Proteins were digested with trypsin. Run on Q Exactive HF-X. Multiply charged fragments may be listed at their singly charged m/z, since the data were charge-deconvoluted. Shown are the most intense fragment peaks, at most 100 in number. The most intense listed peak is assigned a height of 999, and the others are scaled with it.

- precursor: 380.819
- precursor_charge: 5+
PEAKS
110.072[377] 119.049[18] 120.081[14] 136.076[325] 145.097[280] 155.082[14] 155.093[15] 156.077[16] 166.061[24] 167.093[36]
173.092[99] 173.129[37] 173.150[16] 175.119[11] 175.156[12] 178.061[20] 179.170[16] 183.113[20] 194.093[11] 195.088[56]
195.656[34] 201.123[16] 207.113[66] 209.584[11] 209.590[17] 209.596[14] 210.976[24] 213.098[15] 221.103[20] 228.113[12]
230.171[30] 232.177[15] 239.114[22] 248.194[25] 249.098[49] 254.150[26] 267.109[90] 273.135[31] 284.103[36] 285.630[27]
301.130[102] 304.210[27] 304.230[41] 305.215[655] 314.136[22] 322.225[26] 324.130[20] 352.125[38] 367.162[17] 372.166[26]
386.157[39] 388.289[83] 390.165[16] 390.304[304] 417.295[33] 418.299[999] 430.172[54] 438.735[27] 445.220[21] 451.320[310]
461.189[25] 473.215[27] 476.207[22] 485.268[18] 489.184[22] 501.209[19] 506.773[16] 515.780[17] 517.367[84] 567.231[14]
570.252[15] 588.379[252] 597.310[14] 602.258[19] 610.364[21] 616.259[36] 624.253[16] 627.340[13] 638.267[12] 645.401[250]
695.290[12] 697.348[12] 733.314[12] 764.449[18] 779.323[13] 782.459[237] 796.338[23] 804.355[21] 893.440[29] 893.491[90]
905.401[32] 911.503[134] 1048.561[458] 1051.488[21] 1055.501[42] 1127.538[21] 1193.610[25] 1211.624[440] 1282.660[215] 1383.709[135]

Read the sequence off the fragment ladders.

Converting the precursor at m/z 380.819 (5+) to neutral mass gives 1899.059 Da.

Series: y; read from: C-terminus; start: water plus a proton (19.018):
y1 451.320: +432.302 = K(+304.21)
y2 588.379: +137.059 = H
y3 645.401: +57.022 = G
y4 782.459: +137.058 = H
y5 911.503: +129.044 = E
y6 1048.561: +137.058 = H
y7 1211.624: +163.063 = Y
y8 1282.660: +71.036 = A
y9 1383.709: +101.049 = T
Last y ion to MH+: 516.36 = a gap (could be L/I + V, after taking off the terminal +304.21, in either order)

b series, N-terminal end first, starting from the mass of a proton (1.007):
b1 418.299: +417.292 = L/I with the terminal +304.21
b2 517.367: +99.068 = V

Match = [+304.2071]-LVTAYHEHGHK[+304.2071], mass (calc.) = 1899.061 Da. Telling L from I takes more than these masses.

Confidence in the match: confident, 99%
Fragment assignments:
110.072	immonium H
136.076	immonium Y
145.097	int TA-CO
155.082	int TA-H2O
167.093	int HG-CO
173.092	int TA
173.129	int VT-CO
183.113	int VT-H2O
195.088	int HG
201.123	int VT
239.114	int HE-CO
249.098	int HE-H2O
267.109	int HE
273.135	int YH-CO
301.130	int YH
305.215	intact tag
324.130	int EHG
372.166	int AYH
390.304	a1
418.299	b1
430.172	int YHE
451.320	y1
461.189	int HEHG
473.215	int TAYH
501.209	int AYHE
515.780	y6-H2O++
517.367	b2
567.231	int YHEH
588.379	y2
597.310	y7-H2O++
645.401	y3
764.449	y4-H2O
782.459	y4
893.491	y5-H2O
911.503	y5
1048.561	y6
1193.610	y7-H2O
1211.624	y7
1282.660	y8
1383.709	y9